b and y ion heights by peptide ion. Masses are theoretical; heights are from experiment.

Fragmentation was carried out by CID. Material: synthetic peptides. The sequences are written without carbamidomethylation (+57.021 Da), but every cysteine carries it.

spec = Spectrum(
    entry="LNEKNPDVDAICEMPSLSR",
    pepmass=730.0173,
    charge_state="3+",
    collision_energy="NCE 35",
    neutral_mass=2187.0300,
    productMz=np.array([228.134, 243.140, 262.151, 280.164, 300.161, 357.177, 375.235, 406.201, 410.205, 455.735, 462.267, 485.272, 490.220, 513.249, 546.762, 548.767, 559.320, 582.281, 599.315, 605.309, 639.794, 685.324, 689.329, 690.360, 696.367, 749.846, 795.369, 811.394, 815.366, 819.403, 852.390, 863.892, 907.408, 910.463, 916.438, 963.950, 979.434, 1007.466, 1025.490, 1037.980, 1092.518, 1096.527, 1163.555, 1209.611, 1278.582, 1369.642, 1377.650, 1498.684, 1629.725]),
    rel_int=np.array([2, 3, 7, 5, 3, 4, 3, 2, 2, 4, 6, 29, 13, 7, 18, 31, 100, 12, 13, 30, 8, 24, 5, 38, 6, 24, 7, 4, 79, 34, 4, 5, 9, 13, 2, 7, 59, 6, 4, 4, 8, 18, 2, 14, 2, 1, 1, 1, 1]),
    ion=["b2", "b4++", "y2", "y5++", "b5++", "b3", "y3", "b7++", "y7++", "b8++", "y4", "b4", "y8++", "b9++", "y9++", "b10++", "y5", "y10++", "b5", "b11++", "y11++", "b12++", "y12++", "y6", "b6", "b13++", "y14++", "b7", "b14++", "y7", "y15++", "b15++", "b16++", "b8", "y16++", "b17++", "y8", "b18++", "b9", "y18++", "y9", "b10", "y10", "b11", "y11", "b12", "y12", "b13", "b14"]
)

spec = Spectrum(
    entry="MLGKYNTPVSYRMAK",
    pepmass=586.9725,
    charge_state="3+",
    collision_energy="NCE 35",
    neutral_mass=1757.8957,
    productMz=np.array([175.099, 218.150, 245.132, 253.149, 297.159, 302.153, 349.190, 354.181, 378.197, 404.705, 430.248, 453.231, 476.258, 593.312, 627.813, 665.335, 668.355, 705.864, 707.354, 729.382, 755.387, 757.893, 771.384, 806.902, 808.402, 814.435, 854.455, 905.455, 951.508, 1004.523, 1052.556, 1091.555, 1166.599, 1457.757]),
    rel_int=np.array([2, 2, 6, 1, 1, 7, 1, 1, 3, 1, 3, 2, 20, 1, 2, 25, 8, 2, 2, 6, 20, 100, 2, 10, 9, 28, 5, 1, 8, 1, 1, 1, 1, 1]),
    ion=["y3++", "y2", "b2", "y4++", "b5++", "b3", "y3", "b6++", "y6++", "b7++", "b4", "b8++", "y8++", "b5", "b11++", "y11++", "y5", "b12++", "b6", "y12++", "y6", "y13++", "b13++", "b14++", "b7", "y14++", "y7", "b8", "y8", "b9", "y9", "b10", "y10", "y12"]
)

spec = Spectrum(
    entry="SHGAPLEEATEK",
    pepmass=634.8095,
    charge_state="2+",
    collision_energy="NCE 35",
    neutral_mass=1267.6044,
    productMz=np.array([225.098, 276.155, 282.120, 282.150, 353.157, 377.203, 410.208, 411.193, 446.712, 448.240, 450.210, 458.735, 497.235, 561.757, 563.294, 577.283, 591.293, 692.336, 706.325, 819.409, 821.379, 892.416, 916.462, 987.499, 993.464, 1044.521, 1122.506, 1181.580]),
    rel_int=np.array([36, 1, 20, 20, 30, 3, 1, 1, 1, 5, 1, 1, 1, 1, 2, 9, 14, 5, 3, 1, 5, 3, 87, 15, 2, 100, 5, 1]),
    ion=["b2", "y2", "b3", "b6++", "b4", "y3", "y7++", "b8++", "b9++", "y4", "b5", "y8++", "b10++", "b11++", "b6", "y5", "y11++", "b7", "y6", "y7", "b8", "b9", "y8", "y9", "b10", "y10", "b11", "y11"]
)

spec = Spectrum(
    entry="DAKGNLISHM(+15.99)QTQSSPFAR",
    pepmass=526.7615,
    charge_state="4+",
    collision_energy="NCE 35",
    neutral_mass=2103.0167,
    productMz=np.array([158.087, 175.119, 187.071, 197.116, 245.642, 246.156, 289.158, 300.161, 312.835, 315.166, 332.674, 356.703, 361.847, 372.188, 393.224, 400.219, 404.533, 438.215, 447.227, 464.882, 468.749, 480.902, 486.231, 490.277, 502.577, 509.912, 511.257, 538.923, 540.272, 542.266, 571.274, 577.309, 578.286, 597.293, 599.315, 606.296, 620.297, 639.992, 656.819, 664.341, 696.820, 712.399, 720.849, 753.362, 764.365, 792.400, 799.431, 807.881, 809.904, 856.407, 866.925, 893.448, 895.436, 929.941, 936.490, 959.484, 1021.506, 1168.542]),
    rel_int=np.array([1, 2, 1, 3, 24, 24, 8, 1, 1, 1, 5, 16, 1, 2, 7, 2, 2, 35, 3, 4, 3, 16, 3, 100, 5, 43, 5, 6, 1, 2, 2, 15, 5, 3, 13, 16, 2, 2, 13, 36, 9, 8, 28, 1, 12, 6, 7, 19, 3, 1, 1, 1, 1, 1, 1, 1, 1, 1]),
    ion=["b3++", "y1", "b2", "y3++", "y4++", "y2", "y5++", "b6++", "b9+++", "b3", "y6++", "b7++", "b10+++", "b4", "y3", "b8++", "b11+++", "b12+++", "y8++", "y12+++", "b9++", "b13+++", "b5", "y4", "y13+++", "b14+++", "y9++", "b15+++", "y14+++", "b10++", "b16+++", "y5", "y15+++", "y16+++", "b6", "b11++", "b17+++", "y17+++", "b12++", "y6", "y12++", "b7", "b13++", "y13++", "b14++", "y7", "b8", "b15++", "y14++", "b16++", "y15++", "y8", "y16++", "b17++", "b9", "y17++", "y9", "y10"]
)

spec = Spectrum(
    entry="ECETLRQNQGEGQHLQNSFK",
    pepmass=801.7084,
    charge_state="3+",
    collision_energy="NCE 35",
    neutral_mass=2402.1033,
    productMz=np.array([248.132, 290.081, 294.181, 312.161, 381.213, 395.182, 419.123, 437.233, 459.211, 495.256, 501.262, 516.232, 520.171, 529.773, 580.262, 594.294, 622.805, 623.315, 633.255, 673.294, 686.834, 701.804, 736.399, 743.855, 765.834, 807.885, 834.363, 873.458, 885.935, 890.905, 917.415, 942.477, 954.935, 1001.516, 1011.956, 1031.458, 1055.472, 1058.538, 1159.516, 1187.580, 1216.537, 1244.602, 1345.580, 1372.660, 1402.602, 1530.660, 1667.719, 1780.803]),
    rel_int=np.array([6, 5, 14, 2, 18, 5, 6, 59, 6, 38, 9, 2, 6, 47, 30, 7, 22, 72, 15, 42, 50, 17, 100, 44, 54, 4, 50, 97, 56, 54, 20, 27, 22, 10, 30, 24, 34, 82, 16, 18, 8, 32, 27, 3, 4, 14, 1, 1]),
    ion=["y4++", "b2", "y2", "y5++", "y3", "b6++", "b3", "y7++", "b7++", "y4", "y8++", "b8++", "b4", "y9++", "b9++", "y10++", "y11++", "y5", "b5", "b11++", "y12++", "b12++", "y6", "y13++", "b13++", "y14++", "b14++", "y7", "y15++", "b15++", "b7", "y16++", "b16++", "y8", "b17++", "b8", "b18++", "y9", "b9", "y10", "b10", "y11", "b11", "y12", "b12", "b13", "b14", "b15"]
)

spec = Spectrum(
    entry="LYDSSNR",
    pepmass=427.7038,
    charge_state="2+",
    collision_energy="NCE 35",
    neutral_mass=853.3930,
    productMz=np.array([175.119, 232.117, 277.155, 289.162, 289.630, 371.162, 376.194, 392.182, 463.226, 479.214, 566.246, 578.253, 680.289, 741.316]),
    rel_int=np.array([1, 1, 37, 1, 1, 2, 5, 10, 14, 2, 1, 100, 1, 9]),
    ion=["y1", "y4++", "b2", "y2", "y5++", "y6++", "y3", "b3", "y4", "b4", "b5", "y5", "b6", "y6"]
)

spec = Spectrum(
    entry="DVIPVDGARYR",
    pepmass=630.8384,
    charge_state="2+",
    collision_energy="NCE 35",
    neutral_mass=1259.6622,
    productMz=np.array([215.103, 311.675, 328.187, 338.182, 369.188, 418.722, 425.239, 462.251, 467.249, 494.283, 523.791, 524.308, 565.320, 573.325, 622.342, 639.335, 696.356, 737.369, 767.393, 836.437, 923.495, 933.490, 1046.574, 1086.558]),
    rel_int=np.array([7, 75, 3, 5, 11, 1, 5, 1, 93, 1, 19, 19, 2, 99, 100, 1, 1, 5, 1, 1, 2, 14, 1, 4]),
    ion=["b2", "y5++", "b3", "y2", "y6++", "y7++", "b4", "b9++", "y8++", "y3", "y9++", "b5", "y4", "y10++", "y5", "b6", "b7", "y6", "b8", "y7", "b9", "y8", "y9", "b10"]
)

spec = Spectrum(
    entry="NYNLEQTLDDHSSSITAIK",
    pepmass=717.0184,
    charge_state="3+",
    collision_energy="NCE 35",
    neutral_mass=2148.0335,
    productMz=np.array([260.197, 278.114, 331.234, 360.219, 392.156, 432.282, 472.264, 505.241, 529.777, 545.366, 587.291, 632.398, 634.283, 643.833, 672.297, 694.357, 719.430, 758.386, 759.329, 762.342, 806.462, 822.907, 859.387, 863.389, 879.449, 909.911, 936.471, 943.521, 945.429, 976.473, 1001.971, 1018.003, 1058.548, 1091.500, 1173.575, 1286.659, 1387.706]),
    rel_int=np.array([1, 7, 1, 1, 3, 1, 1, 5, 3, 1, 6, 1, 2, 3, 1, 9, 1, 10, 1, 1, 1, 31, 1, 1, 31, 1, 100, 1, 1, 1, 1, 1, 1, 1, 1, 1, 1]),
    ion=["y2", "b2", "y3", "y7++", "b3", "y4", "y9++", "b4", "y10++", "y5", "y11++", "y6", "b5", "y12++", "b11++", "y13++", "y7", "y14++", "b13++", "b6", "y8", "y15++", "b15++", "b7", "y16++", "b16++", "y17++", "y9", "b17++", "b8", "b18++", "y18++", "y10", "b9", "y11", "y12", "y13"]
)

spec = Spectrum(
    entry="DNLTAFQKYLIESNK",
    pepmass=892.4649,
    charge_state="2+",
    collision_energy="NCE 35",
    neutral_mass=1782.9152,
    productMz=np.array([261.156, 343.161, 348.188, 444.209, 477.230, 515.246, 541.269, 590.314, 597.811, 635.346, 654.353, 662.314, 670.864, 703.398, 718.875, 721.388, 762.391, 777.930, 790.373, 819.412, 834.951, 866.462, 918.468, 994.557, 1081.531, 1122.615, 1194.615, 1269.684, 1307.699, 1340.721, 1436.742, 1441.769, 1523.774, 1554.853, 1637.817]),
    rel_int=np.array([2, 4, 22, 7, 28, 6, 1, 25, 2, 5, 2, 10, 9, 26, 2, 37, 1, 21, 7, 4, 100, 50, 3, 35, 21, 34, 39, 69, 36, 42, 23, 24, 7, 2, 6]),
    ion=["y2", "b3", "y3", "b4", "y4", "b5", "b9++", "y5", "b10++", "y10++", "b11++", "b6", "y11++", "y6", "b12++", "y12++", "b13++", "y13++", "b7", "b14++", "y14++", "y7", "b8", "y8", "b9", "y9", "b10", "y10", "b11", "y11", "b12", "y12", "b13", "y13", "b14"]
)

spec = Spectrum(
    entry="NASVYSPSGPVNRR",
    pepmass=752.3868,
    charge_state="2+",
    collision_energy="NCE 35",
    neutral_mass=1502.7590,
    productMz=np.array([273.119, 331.220, 372.188, 393.222, 441.749, 445.263, 485.265, 535.251, 544.331, 566.797, 616.331, 622.283, 641.384, 659.847, 665.331, 695.365, 698.406, 785.438, 806.368, 863.389, 882.490, 960.442, 969.522, 1059.510, 1132.586, 1173.553, 1231.654, 1318.686, 1329.655, 1389.723]),
    rel_int=np.array([12, 4, 9, 8, 56, 8, 55, 11, 2, 52, 46, 14, 13, 100, 6, 55, 22, 7, 4, 2, 53, 2, 34, 3, 27, 2, 4, 4, 48, 1]),
    ion=["b3", "y2", "b4", "y7++", "y8++", "y3", "y9++", "b5", "y4", "y10++", "y11++", "b6", "y5", "y12++", "b13++", "y13++", "y6", "y7", "b8", "b9", "y8", "b10", "y9", "b11", "y10", "b12", "y11", "y12", "b13", "y13"]
)

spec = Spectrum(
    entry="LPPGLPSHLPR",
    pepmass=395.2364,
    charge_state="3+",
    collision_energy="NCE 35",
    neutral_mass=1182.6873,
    productMz=np.array([175.119, 193.132, 211.144, 261.661, 272.172, 305.177, 353.703, 365.218, 385.256, 400.227, 410.245, 438.756, 478.302, 487.283, 505.295, 522.315, 535.809, 575.355, 609.347, 662.387, 706.399, 799.446, 876.505, 912.530]),
    rel_int=np.array([1, 1, 14, 1, 1, 1, 1, 1, 1, 1, 2, 2, 2, 100, 1, 1, 9, 1, 1, 1, 1, 1, 1, 1]),
    ion=["y1", "y3++", "b2", "y4++", "y2", "y5++", "y6++", "b4", "y3", "b8++", "y7++", "y8++", "b5", "y9++", "b10++", "y4", "y10++", "b6", "y5", "b7", "y6", "b8", "y8", "b9"]
)